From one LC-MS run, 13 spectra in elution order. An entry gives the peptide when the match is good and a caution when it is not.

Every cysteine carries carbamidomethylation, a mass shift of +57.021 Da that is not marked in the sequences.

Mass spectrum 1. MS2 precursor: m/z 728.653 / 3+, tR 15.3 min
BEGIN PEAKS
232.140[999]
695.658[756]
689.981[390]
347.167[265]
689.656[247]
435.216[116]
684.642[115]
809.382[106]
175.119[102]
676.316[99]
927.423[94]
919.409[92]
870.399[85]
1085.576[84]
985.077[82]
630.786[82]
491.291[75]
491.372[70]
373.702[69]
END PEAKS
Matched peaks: no assignments
Likeliest peptide: unknown

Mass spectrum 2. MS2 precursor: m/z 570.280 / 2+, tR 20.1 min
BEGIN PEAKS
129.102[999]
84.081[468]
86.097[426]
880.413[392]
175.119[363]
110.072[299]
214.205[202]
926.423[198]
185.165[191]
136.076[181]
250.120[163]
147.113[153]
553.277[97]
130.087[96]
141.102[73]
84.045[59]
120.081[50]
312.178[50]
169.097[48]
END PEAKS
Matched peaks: no assignments
Likeliest peptide: unknown

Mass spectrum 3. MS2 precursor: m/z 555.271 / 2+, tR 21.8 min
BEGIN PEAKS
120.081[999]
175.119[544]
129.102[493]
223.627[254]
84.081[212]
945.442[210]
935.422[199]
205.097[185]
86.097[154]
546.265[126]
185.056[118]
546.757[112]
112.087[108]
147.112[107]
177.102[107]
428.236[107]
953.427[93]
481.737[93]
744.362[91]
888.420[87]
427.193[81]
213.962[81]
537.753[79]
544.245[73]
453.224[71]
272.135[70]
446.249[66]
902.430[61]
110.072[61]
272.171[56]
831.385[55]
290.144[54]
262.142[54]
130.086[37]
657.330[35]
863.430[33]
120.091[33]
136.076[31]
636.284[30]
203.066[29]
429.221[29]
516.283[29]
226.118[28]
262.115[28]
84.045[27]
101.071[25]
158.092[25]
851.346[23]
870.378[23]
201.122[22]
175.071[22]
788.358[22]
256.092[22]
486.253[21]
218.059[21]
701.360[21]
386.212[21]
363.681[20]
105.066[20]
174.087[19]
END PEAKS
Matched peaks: no assignments
Likeliest peptide: no peptide assigned

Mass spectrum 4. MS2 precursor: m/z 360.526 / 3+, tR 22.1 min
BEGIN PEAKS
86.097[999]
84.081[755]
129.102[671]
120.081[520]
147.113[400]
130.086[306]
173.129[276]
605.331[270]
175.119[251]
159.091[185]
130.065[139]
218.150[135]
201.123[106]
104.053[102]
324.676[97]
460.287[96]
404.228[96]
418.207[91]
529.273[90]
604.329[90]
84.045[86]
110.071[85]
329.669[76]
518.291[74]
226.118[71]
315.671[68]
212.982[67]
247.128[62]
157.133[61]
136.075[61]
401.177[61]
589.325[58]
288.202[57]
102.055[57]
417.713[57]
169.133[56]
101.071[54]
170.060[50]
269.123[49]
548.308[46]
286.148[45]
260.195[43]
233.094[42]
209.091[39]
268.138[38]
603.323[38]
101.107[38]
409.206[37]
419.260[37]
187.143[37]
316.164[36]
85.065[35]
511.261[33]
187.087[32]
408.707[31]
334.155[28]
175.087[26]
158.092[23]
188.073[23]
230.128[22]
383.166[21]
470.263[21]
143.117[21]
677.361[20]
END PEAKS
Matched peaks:
| m/z | ion |
|---|---|
| 84.045 | imm(E-H2O) |
| 84.081 | imm(K-NH3) |
| 101.107 | imm(K) |
| 102.055 | a1 |
| 120.081 | imm(F) |
| 129.102 | y1-H2O |
| 130.086 | y1-NH3 |
| 147.113 | y1 |
| 159.091 | imm(W) |
| 201.123 | y2-NH3 |
| 218.150 | y2 |
| 268.138 | b2-H2O |
| 269.123 | b2-NH3 |
| 286.148 | b2 |
| 329.669 | b5-H2O++ |
| 383.166 | b3-H2O |
| 401.177 | b3 |
| 404.228 | y3 |
| 511.261 | b4-H2O |
| 529.273 | b4 |
Likeliest peptide: ERDKFWAK (confidence 95%)
Molecular formula: C50H74N14O13; Taxon: Dreissena polymorpha

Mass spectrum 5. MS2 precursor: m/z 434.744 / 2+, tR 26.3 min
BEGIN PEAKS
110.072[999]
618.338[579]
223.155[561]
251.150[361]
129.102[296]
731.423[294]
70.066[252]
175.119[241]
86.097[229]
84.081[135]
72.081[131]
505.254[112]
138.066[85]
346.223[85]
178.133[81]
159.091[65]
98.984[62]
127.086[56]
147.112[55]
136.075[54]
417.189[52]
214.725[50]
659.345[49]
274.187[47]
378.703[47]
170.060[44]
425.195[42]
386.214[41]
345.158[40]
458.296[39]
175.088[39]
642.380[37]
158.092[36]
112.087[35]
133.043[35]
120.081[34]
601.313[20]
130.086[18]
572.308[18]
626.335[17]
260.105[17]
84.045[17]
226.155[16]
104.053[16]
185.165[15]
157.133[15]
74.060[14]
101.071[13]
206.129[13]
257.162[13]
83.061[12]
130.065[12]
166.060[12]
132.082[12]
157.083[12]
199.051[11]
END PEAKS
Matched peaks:
| m/z | ion |
|---|---|
| 72.081 | imm(V) |
| 86.097 | imm(L/I) |
| 110.072 | imm(H) |
| 112.087 | imm(R-NH3) |
| 133.043 | imm(C(cam)) |
| 158.092 | y1-NH3 |
| 175.119 | y1 |
| 223.155 | a2 |
| 251.150 | b2 |
| 257.162 | y2-NH3 |
| 260.105 | int CV |
| 274.187 | y2 |
| 345.158 | int LAC |
| 346.223 | b3-H2O |
| 417.189 | y3-NH3 |
| 505.254 | y4 |
| 601.313 | y5-NH3 |
| 618.338 | y5 |
| 731.423 | y6 |
Likeliest peptide: HLLACVR (confidence 85%)
Molecular formula: C37H65N13O9S

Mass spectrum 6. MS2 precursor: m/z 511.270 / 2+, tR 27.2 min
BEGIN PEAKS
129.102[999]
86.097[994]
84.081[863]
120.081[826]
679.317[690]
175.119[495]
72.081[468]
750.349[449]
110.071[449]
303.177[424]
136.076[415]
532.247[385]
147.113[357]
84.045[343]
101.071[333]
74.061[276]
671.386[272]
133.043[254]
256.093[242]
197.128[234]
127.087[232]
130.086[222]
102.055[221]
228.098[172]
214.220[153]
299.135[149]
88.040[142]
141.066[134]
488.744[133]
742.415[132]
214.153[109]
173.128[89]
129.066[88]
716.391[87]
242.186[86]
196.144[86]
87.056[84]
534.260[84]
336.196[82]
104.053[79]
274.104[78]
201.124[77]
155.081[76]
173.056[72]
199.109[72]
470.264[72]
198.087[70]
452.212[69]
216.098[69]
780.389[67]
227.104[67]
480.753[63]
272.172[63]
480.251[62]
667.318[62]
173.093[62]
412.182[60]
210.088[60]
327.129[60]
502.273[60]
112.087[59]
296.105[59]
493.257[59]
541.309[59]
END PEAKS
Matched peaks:
| m/z | ion |
|---|---|
| 84.045 | imm(Q-NH3) |
| 84.081 | imm(K-NH3) |
| 86.097 | imm(L/I) |
| 101.071 | a1 |
| 104.053 | imm(M) |
| 129.102 | y1-H2O |
| 130.086 | y1-NH3 |
| 147.113 | y1 |
| 214.153 | a2 |
| 452.212 | y4 |
| 502.273 | p-H2O++ |
| 716.391 | y7-CH4SO |
| 780.389 | y7 |
Likeliest peptide: QLSQLAM(ox)SK (confidence 30%)

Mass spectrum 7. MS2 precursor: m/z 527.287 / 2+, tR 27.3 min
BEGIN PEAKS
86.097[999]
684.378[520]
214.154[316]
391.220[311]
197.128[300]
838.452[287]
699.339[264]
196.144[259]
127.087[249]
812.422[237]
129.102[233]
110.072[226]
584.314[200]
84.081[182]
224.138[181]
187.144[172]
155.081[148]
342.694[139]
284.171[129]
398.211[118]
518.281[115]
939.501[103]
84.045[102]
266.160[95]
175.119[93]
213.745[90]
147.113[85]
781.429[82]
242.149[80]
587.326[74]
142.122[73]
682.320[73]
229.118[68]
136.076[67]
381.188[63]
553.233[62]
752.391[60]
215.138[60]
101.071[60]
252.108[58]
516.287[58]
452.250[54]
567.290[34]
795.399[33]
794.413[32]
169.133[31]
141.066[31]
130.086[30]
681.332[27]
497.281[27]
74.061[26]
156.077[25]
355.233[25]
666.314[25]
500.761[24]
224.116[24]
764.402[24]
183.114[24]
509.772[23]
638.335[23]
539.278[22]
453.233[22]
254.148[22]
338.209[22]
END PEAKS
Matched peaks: no assignments
Likeliest peptide: unassigned
Part of the spectrum fits: ITGPPANVQR, 2+, precursor 526.80. Ions: y1 175.119, b2 215.138, y4 516.287, y5 587.326, y6 684.378, y7 781.429, y8 838.452, y9 939.501

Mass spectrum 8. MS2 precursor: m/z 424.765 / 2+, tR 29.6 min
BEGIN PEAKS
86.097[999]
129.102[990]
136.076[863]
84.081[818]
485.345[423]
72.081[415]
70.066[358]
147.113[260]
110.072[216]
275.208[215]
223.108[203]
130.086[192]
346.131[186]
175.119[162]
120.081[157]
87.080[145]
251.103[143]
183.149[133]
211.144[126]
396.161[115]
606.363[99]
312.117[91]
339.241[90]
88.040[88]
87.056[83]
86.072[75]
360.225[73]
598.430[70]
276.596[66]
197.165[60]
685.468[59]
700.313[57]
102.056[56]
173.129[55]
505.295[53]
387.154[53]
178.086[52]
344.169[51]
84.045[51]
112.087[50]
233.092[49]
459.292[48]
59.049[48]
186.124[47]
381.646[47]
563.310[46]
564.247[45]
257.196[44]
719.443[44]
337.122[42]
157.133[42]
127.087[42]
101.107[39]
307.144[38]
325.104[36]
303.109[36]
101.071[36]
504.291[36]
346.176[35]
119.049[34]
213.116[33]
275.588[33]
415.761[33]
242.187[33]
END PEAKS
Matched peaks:
| m/z | ion |
|---|---|
| 70.066 | imm(P) |
| 84.081 | imm(K-NH3) |
| 86.097 | imm(L/I) |
| 101.107 | imm(K) |
| 129.102 | y1-H2O |
| 130.086 | y1-NH3 |
| 136.076 | imm(Y) |
| 147.113 | y1 |
| 183.149 | int IP-CO |
| 211.144 | int IP |
| 223.108 | a2 |
| 233.092 | b2-H2O |
| 251.103 | b2 |
| 257.196 | y2-H2O |
| 275.208 | y2 |
| 339.241 | int PIK |
| 346.176 | b3-H2O |
| 415.761 | p-H2O++ |
| 485.345 | y4 |
| 598.430 | y5 |
Likeliest peptide: YSIPIKK (confidence 90%)
Molecular formula: C41H69N9O10; Taxon: Dreissena polymorpha
Apparently also in the isolation window: KLFVGGVK, 2+, precursor 424.27. Ions: b2 242.187, y4 360.225, y5 459.292, y6 606.363, y7 719.443

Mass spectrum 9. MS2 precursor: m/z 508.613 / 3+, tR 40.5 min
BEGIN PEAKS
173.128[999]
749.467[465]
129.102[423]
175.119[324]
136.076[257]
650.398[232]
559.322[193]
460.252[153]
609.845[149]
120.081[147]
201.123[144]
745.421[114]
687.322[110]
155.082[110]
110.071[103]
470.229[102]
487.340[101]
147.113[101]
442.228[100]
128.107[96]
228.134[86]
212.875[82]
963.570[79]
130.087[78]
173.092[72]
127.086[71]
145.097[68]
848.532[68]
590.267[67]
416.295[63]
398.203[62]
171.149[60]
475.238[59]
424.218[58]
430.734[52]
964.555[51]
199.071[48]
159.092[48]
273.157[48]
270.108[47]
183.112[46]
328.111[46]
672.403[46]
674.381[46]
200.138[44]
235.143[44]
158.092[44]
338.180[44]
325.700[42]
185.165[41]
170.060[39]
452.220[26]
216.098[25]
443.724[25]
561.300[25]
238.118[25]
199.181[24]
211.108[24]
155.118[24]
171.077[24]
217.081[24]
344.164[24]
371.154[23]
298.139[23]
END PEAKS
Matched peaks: no assignments
Likeliest peptide: unknown

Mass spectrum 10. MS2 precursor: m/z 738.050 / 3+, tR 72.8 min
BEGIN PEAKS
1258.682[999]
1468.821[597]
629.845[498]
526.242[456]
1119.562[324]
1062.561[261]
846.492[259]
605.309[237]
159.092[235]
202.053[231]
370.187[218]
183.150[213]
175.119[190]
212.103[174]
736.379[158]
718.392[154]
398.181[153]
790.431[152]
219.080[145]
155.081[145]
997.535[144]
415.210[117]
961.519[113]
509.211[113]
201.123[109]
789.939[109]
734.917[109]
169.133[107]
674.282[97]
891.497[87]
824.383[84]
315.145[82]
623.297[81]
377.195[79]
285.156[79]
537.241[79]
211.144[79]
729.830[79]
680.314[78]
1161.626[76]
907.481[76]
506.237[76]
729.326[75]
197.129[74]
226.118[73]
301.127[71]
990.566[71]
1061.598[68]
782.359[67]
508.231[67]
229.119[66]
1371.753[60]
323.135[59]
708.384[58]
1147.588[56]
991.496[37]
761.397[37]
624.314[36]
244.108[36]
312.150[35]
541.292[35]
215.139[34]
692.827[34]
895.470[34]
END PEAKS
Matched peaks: no assignments
Likeliest peptide: unidentified

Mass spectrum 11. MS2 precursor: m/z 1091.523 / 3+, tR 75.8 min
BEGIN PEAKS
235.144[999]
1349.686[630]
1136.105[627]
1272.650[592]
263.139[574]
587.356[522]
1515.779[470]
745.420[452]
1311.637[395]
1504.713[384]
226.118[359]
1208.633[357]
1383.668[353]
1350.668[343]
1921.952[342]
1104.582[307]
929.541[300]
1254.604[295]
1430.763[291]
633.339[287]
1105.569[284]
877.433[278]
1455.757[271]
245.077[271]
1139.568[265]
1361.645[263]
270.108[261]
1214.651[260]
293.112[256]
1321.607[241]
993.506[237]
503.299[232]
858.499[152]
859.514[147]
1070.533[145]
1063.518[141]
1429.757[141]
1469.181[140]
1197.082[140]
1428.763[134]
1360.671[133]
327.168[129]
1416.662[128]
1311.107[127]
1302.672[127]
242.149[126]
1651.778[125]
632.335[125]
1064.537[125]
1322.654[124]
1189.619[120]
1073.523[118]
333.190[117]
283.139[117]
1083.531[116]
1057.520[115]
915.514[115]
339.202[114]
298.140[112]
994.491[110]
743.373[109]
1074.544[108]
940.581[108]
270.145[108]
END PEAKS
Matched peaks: no assignments
Likeliest peptide: unidentified

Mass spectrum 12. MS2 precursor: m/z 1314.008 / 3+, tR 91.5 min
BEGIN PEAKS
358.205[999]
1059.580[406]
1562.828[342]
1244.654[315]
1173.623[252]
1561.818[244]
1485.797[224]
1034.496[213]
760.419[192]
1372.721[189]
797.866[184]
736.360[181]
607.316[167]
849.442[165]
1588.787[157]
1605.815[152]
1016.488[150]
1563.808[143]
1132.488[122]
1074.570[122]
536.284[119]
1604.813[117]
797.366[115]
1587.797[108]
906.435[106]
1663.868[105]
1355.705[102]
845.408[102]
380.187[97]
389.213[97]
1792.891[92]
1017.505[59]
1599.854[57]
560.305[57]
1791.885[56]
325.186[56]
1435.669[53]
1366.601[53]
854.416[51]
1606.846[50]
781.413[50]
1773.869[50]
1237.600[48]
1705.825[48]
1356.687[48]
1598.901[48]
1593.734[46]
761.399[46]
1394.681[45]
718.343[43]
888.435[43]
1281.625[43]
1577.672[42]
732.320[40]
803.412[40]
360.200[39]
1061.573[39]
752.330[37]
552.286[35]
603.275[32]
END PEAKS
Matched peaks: no assignments
Likeliest peptide: no peptide assigned

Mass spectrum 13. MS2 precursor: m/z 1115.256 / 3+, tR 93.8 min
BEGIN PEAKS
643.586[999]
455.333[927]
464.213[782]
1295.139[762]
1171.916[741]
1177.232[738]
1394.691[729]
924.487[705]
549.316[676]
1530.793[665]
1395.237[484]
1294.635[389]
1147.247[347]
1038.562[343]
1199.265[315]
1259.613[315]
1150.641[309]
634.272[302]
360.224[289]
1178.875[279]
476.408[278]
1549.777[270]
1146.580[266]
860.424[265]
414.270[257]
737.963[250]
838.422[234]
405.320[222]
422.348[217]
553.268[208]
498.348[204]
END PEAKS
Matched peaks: no assignments
Likeliest peptide: unassigned

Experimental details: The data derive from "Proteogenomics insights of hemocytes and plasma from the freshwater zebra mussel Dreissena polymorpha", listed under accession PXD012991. The biological material was derived from Dreissena polymorpha. Digestion: trypsin. Recorded on Q Exactive.